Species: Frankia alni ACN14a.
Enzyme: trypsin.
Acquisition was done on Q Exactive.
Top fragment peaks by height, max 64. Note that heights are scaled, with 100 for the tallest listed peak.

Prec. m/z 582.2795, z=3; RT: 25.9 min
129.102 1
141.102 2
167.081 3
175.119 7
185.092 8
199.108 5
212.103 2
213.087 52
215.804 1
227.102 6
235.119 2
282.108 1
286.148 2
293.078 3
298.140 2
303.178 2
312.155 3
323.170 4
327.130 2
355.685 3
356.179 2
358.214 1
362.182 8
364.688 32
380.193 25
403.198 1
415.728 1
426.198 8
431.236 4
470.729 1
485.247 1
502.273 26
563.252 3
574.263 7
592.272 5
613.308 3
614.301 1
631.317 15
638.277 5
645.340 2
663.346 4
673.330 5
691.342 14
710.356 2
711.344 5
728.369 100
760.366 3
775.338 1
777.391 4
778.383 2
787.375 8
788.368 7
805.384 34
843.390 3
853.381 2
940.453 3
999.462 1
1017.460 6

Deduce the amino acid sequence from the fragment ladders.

The 3+ precursor ion, m/z 582.2795, has neutral mass 1743.817 Da.

The y ladder begins at 19.018 (water plus a proton) and is read from the C-terminus:
y1 175.119: +156.101 = R
y2 303.178: +128.059 = Q
y3 431.236: +128.058 = Q
y4 502.273: +71.037 = A
y5 631.317: +129.044 = E
y6 728.369: +97.052 = P
y7 843.390: +115.021 = D
y8 940.453: +97.063 = P
Subtracting the last y ion from MH+: 804.37 = a gap, not read here

b-ion series, N-terminus onward, starting at 1.007 (a proton):
b 380.193: +379.186 = a gap, not read here
b 592.272: +212.079 = possibly D + P
b 691.342: +99.070 = V
b 805.384: +114.042 = N
b 1017.460: +212.076 = possibly D + P

Sequence with mass gaps: [379.186 Da][212.079 Da]VNPDPEAQQR.

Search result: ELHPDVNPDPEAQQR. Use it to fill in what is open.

ELH weighs 379.186, for the gap of 379.186.
PD weighs 212.080, for the gap of 212.079.
Whole peptide: calculated 1743.818 Da, measured 1743.817.

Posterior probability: 0.99
Peak annotations:
m/z 175.12: y1
m/z 185.09: int(PD-CO)
m/z 199.11: int(PE-CO)
m/z 212.10: int(NP)
m/z 213.09: int(PD)
m/z 227.10: int(PE)
m/z 235.12: int(HP)
m/z 286.15: y2-NH3
m/z 298.14: int(PEA)
m/z 303.18: y2
m/z 312.16: int(PDV)
m/z 327.13: int(NPD)
m/z 355.69: y6-H2O++
m/z 356.18: y6-NH3++
m/z 362.18: b3-H2O
m/z 364.69: y6++
m/z 380.19: b3
m/z 403.20: b7++
m/z 426.20: int(PDVN)
m/z 431.24: y3
m/z 470.73: y8++
m/z 485.25: y4-NH3
m/z 502.27: y4
m/z 574.26: b5-H2O
m/z 592.27: b5
m/z 613.31: y5-H2O
m/z 631.32: y5
m/z 638.28: int(PDVNPD)
m/z 663.35: a6
m/z 673.33: b6-H2O
m/z 691.34: b6
m/z 710.36: y6-H2O
m/z 711.34: y6-NH3
m/z 728.37: y6
m/z 777.39: a7
m/z 787.38: b7-H2O
m/z 805.38: b7
m/z 843.39: y7
m/z 940.45: y8
m/z 999.46: b9-H2O
m/z 1017.46: b9